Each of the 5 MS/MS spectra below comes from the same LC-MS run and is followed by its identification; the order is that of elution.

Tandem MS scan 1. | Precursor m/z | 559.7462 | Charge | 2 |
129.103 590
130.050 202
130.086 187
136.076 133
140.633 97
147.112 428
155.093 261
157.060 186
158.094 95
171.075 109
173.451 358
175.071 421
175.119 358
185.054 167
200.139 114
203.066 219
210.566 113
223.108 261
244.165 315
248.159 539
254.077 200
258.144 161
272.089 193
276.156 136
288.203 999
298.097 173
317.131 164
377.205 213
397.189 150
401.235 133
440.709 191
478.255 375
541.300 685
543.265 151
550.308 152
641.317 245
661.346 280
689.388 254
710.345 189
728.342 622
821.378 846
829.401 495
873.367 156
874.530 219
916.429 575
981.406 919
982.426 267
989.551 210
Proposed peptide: DSSTSYTETK
Match confidence: high
Runners-up: none
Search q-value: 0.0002 | Precursor neutral mass: 1117.478 Da | Order taken from the database: D1-S2
Fragment matches:
m/z 129.103: y_1-H2O
m/z 130.086: y_1-NH3
m/z 136.076: imm. Y
m/z 147.112: y_1
m/z 175.071: a_2
m/z 185.054: b_2-H2O
m/z 203.066: b_2
m/z 248.159: y_2
m/z 272.089: b_3-H2O
m/z 377.205: y_3
m/z 478.255: y_4
m/z 641.317: y_5
m/z 710.345: y_6-H2O
m/z 728.342: y_6
m/z 829.401: y_7
m/z 916.429: y_8

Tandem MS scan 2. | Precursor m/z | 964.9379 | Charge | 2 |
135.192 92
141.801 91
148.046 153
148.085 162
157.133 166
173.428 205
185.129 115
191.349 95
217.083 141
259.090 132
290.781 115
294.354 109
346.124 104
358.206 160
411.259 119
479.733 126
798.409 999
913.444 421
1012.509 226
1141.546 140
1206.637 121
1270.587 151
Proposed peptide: AISEEEEEVDPNTQNPK
Match confidence: fairly high
Runners-up: none
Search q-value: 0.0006 | Precursor neutral mass: 1927.861 Da | Order taken from the database: A1-I2, S3-E6, P11-Q14, N15-K17
Fragment matches:
m/z 157.133: a_2
m/z 185.129: b_2
m/z 217.083: internal-SE
m/z 259.090: internal-EE
m/z 346.124: internal-SEE
m/z 358.206: y_3
m/z 798.409: y_7
m/z 913.444: y_8
m/z 1012.509: y_9
m/z 1141.546: y_10
m/z 1270.587: y_11

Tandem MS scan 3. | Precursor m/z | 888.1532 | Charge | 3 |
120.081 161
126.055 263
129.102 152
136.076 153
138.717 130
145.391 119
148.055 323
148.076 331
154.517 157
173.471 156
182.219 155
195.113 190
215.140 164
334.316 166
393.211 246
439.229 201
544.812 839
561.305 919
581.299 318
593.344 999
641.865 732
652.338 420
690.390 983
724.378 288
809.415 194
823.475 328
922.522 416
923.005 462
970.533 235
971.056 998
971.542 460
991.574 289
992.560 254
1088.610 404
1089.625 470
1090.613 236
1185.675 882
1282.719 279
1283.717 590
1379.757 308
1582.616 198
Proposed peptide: GAPAAAAAAAPPPTPAPPPPPAPVAAAAPAR
Match confidence: fairly high
Runners-up: none
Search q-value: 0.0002 | Precursor neutral mass: 2661.438 Da | Order taken from the database: G1-A6, P11-A16, P21-A22, P23-R31
Fragment matches:
m/z 195.113: internal-PP
m/z 393.211: internal-PPPT
m/z 439.229: b_6
m/z 544.812: y_12^2+
m/z 561.305: internal-PPPTPA
m/z 581.299: b_8
m/z 593.344: y_13^2+
m/z 641.865: y_14^2+
m/z 652.338: b_9
m/z 690.390: y_15^2+
m/z 823.475: y_9
m/z 970.533: y_21^2+
m/z 991.574: y_11
m/z 1088.610: y_12
m/z 1185.675: y_13
m/z 1282.719: y_14
m/z 1379.757: y_15

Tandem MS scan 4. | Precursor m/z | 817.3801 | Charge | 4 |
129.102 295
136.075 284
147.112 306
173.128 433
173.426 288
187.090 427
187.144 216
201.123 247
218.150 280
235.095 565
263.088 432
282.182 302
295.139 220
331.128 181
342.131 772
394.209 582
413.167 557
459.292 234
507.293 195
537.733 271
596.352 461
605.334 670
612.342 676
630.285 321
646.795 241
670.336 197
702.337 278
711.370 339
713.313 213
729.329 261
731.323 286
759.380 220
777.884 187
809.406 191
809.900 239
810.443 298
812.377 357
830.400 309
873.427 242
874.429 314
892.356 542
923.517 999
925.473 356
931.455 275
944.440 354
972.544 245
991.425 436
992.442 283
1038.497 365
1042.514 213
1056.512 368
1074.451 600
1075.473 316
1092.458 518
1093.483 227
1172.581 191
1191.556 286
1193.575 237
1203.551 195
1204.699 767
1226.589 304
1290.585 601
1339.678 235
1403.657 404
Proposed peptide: MMVDKDGDVTVTNDGATILSM[Oxidation]MDVDHQIAK
Match confidence: fairly high
Runners-up: MMVDKDGDVTVTNDGATILSMM[Oxidation]DVDHQIAK (very low)
The fragments leave the site open.
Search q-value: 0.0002 | Precursor neutral mass: 3265.491 Da | Order taken from the database: V3-D8, N13-D14, G15-A16, T17-I18, Q27-I28
Fragment matches, taking the likeliest candidate:
m/z 129.102: y_1-H2O
m/z 147.112: y_1
m/z 201.123: y_2-NH3
m/z 218.150: y_2
m/z 235.095: a_2
m/z 263.088: b_2
m/z 459.292: y_4
m/z 537.733: b_10-H2O^2+
m/z 596.352: y_5
m/z 646.795: b_12^2+
m/z 670.336: y_12-CH4SO^2+
m/z 702.337: y_12^2+
m/z 711.370: y_6
m/z 759.380: y_21^3+
m/z 809.406: y_14^2+
m/z 809.900: y_14^2+ isotope
m/z 810.443: y_7
m/z 873.427: y_16^2+
m/z 892.356: b_8
m/z 925.473: y_8
m/z 991.425: b_9
m/z 1038.497: y_19^2+
m/z 1056.512: y_9
m/z 1074.451: b_10-H2O
m/z 1092.458: b_10
m/z 1191.556: b_11
m/z 1203.551: y_10
m/z 1226.589: y_11-CH4SO
m/z 1290.585: y_11
m/z 1403.657: y_12

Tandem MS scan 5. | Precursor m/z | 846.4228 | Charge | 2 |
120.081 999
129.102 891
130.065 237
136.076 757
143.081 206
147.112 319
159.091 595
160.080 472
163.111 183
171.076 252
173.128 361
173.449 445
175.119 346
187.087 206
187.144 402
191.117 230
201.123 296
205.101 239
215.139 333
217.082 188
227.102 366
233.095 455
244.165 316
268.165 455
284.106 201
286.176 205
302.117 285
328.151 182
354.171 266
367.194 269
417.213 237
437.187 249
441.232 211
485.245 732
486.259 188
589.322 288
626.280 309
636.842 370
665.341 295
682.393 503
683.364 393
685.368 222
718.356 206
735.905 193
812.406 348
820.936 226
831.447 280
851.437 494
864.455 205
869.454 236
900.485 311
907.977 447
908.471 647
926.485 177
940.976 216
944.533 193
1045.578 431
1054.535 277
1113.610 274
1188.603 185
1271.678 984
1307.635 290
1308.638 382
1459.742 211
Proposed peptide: MTSTPETLLEEIEAK
Match confidence: high
Runners-up: none
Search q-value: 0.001 | Precursor neutral mass: 1690.831 Da | Order taken from the database: M1-T2, S3-T4, P5-E6, E11-A14
Fragment matches:
m/z 129.102: y_1-H2O
m/z 147.112: y_1
m/z 201.123: y_2-NH3
m/z 205.101: a_2
m/z 233.095: b_2
m/z 302.117: b_3-H2O
m/z 589.322: y_5
m/z 718.356: y_6
m/z 831.447: y_7
m/z 944.533: y_8
m/z 1045.578: y_9
m/z 1271.678: y_11
m/z 1459.742: y_13

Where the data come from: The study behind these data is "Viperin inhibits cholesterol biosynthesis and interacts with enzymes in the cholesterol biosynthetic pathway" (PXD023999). The origin of the sample is Homo sapiens. Recorded for this sample: strain: HEK293T; material: cells; genotype: 3x-FLAG-viperin overexpression; treatment: anti-FLAG pull-down; extract: anti-FLAG immunoprecipitation. The peptides result from digestion with trypsin. Acquisition: HCD on Orbitrap Fusion.